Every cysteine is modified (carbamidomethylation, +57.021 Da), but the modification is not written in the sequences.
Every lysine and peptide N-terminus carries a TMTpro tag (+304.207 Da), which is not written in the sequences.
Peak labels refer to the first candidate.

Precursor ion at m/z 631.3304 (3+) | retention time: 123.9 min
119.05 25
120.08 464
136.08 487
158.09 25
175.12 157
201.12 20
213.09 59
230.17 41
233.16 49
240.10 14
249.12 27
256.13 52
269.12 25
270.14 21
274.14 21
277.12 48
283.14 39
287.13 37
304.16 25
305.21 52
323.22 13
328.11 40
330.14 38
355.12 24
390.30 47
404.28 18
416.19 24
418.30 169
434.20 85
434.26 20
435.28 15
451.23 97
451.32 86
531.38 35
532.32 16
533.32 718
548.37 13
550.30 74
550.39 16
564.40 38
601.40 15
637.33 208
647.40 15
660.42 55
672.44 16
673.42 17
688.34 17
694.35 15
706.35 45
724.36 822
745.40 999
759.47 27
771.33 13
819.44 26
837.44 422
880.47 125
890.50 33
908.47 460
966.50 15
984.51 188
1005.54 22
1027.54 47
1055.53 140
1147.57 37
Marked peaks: y1 +R = 175.12, y2 +E = 304.16, y3 +F = 451.23, y4 +V = 550.30, y5 +S = 637.33, y6 +S = 724.36, y7 +I = 837.44, y8 +F = 984.51, y9 +Y = 1147.57, b1 +L = 418.30, b2 +D = 533.32, b4 +PD = 745.40, b5 +Y = 908.47, b6 +F = 1055.53, y1-NH3 = 158.09, y2-NH3 = 287.13, y3-NH3 = 434.20, y6-H2O = 706.35, y7-H2O = 819.44, y8-H2O = 966.50, a1 = 390.30, a5 = 880.47, a6 = 1027.54, IS internal = 201.12, DP internal = 213.09, FE-CO internal = 249.12, SSV-H2O internal = 256.13, SSV internal = 274.14, FE internal = 277.12, DPD internal = 328.11, imm F = 120.08, imm Y = 136.08, tag ion = 305.21
Possible identities:
1. LDPDYFISSVFER (confidence 99%)
Formula: C82[13C]7H131N17[15N]2O26 | Precursor mass error: +0.3 ppm | Matched intensity: 88% | Taxon: Mus musculus | Order not fixed by the main ion series: P3-D4

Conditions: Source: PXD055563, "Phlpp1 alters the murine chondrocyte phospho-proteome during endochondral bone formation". Species of origin: Mus musculus. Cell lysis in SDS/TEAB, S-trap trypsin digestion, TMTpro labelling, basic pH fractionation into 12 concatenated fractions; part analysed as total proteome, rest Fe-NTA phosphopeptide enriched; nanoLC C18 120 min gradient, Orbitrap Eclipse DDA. Experimental condition: material: chondrocytes; extract: total protein (unenriched); fraction: 10. For digestion, trypsin was used.